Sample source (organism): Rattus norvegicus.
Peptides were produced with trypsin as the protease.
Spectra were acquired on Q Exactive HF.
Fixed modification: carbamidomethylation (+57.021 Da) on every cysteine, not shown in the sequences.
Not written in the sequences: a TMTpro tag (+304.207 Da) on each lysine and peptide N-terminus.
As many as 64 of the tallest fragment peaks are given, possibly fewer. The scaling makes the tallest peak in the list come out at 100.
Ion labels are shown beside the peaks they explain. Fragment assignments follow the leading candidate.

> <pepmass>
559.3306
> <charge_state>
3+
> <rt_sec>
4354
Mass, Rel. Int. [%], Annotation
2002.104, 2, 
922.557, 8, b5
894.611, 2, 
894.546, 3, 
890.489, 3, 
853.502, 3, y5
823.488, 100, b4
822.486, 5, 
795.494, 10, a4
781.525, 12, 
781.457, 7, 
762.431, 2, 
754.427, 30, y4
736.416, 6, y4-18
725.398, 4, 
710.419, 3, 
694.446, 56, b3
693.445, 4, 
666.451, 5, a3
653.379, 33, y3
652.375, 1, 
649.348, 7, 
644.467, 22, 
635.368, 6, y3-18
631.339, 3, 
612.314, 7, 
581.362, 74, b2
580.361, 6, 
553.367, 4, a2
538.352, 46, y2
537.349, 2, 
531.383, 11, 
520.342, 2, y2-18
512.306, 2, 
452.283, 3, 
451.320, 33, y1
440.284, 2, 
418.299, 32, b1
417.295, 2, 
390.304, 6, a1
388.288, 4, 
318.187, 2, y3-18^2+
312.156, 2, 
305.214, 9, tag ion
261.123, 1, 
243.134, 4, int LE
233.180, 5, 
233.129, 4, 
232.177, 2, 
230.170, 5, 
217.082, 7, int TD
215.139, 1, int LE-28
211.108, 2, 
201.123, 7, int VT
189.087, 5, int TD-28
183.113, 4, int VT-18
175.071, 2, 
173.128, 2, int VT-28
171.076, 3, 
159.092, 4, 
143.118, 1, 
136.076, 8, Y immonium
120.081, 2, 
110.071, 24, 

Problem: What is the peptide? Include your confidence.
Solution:
1) LYLEVTDSK | 0.99

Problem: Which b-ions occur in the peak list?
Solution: b1, b2, b3, b4 and b5.

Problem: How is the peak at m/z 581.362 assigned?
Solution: The signal at m/z 581.362 is annotated b2: the first 2 residues (LY), charge 1+.